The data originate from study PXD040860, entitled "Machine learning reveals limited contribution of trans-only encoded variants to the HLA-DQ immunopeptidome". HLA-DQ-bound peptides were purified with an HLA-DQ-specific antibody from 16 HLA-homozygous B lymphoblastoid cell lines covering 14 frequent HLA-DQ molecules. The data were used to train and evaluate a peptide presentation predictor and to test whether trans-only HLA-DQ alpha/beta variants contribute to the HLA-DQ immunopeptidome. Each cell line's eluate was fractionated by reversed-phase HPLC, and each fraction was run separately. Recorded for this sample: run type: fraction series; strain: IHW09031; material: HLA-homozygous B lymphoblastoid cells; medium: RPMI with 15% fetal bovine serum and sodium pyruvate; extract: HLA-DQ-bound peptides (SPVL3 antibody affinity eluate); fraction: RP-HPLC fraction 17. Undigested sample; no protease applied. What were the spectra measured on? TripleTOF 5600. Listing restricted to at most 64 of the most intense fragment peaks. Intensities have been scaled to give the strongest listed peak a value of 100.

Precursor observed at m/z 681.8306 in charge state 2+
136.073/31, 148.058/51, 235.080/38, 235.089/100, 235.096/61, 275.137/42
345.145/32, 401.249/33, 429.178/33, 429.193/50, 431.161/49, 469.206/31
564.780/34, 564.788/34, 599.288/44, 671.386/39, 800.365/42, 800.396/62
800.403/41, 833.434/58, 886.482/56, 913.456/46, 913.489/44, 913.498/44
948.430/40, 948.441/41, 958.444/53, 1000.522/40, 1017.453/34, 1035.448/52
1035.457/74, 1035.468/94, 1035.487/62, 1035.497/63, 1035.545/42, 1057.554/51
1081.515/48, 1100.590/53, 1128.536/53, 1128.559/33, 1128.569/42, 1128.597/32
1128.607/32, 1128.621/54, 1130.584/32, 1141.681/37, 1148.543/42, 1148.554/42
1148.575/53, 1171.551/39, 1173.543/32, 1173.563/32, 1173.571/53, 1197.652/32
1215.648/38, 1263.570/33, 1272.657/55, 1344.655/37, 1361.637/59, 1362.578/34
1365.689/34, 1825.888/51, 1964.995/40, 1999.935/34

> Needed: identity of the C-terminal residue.
It is glutamate (E).

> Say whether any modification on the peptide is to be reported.
No modifications to list.

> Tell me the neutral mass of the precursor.
1361.647 Da, i.e. (m/z − 1.00728) × 2.

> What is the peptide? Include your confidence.
- VDLSDNRISGASE, 99%

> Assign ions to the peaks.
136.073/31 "none", 148.058/51 "y1", 235.080/38 "none", 235.089/100 "y2", 235.096/61 "none", 275.137/42 "none"
345.145/32 "y4-H2O", 401.249/33 "none", 429.178/33 "none", 429.193/50 "none", 431.161/49 "none", 469.206/31 "none"
564.780/34 "none", 564.788/34 "b11²⁺", 599.288/44 "b12-H2O²⁺", 671.386/39 "none", 800.365/42 "none", 800.396/62 "b7"
800.403/41 "none", 833.434/58 "y8", 886.482/56 "none", 913.456/46 "none", 913.489/44 "b8", 913.498/44 "none"
948.430/40 "none", 948.441/41 "y9", 958.444/53 "none", 1000.522/40 "b9", 1017.453/34 "y10-H2O", 1035.448/52 "none"
1035.457/74 "none", 1035.468/94 "y10", 1035.487/62 "none", 1035.497/63 "none", 1035.545/42 "none", 1057.554/51 "b10"
1081.515/48 "none", 1100.590/53 "none", 1128.536/53 "none", 1128.559/33 "none", 1128.569/42 "b11", 1128.597/32 "none"
1128.607/32 "none", 1128.621/54 "none", 1130.584/32 "y11-H2O", 1141.681/37 "none", 1148.543/42 "none", 1148.554/42 "y11"
1148.575/53 "none", 1171.551/39 "none", 1173.543/32 "none", 1173.563/32 "none", 1173.571/53 "none", 1197.652/32 "none"
1215.648/38 "none", 1263.570/33 "y12", 1272.657/55 "none", 1344.655/37 "none", 1361.637/59 "none", 1362.578/34 "none"
1365.689/34 "none", 1825.888/51 "none", 1964.995/40 "none", 1999.935/34 "none"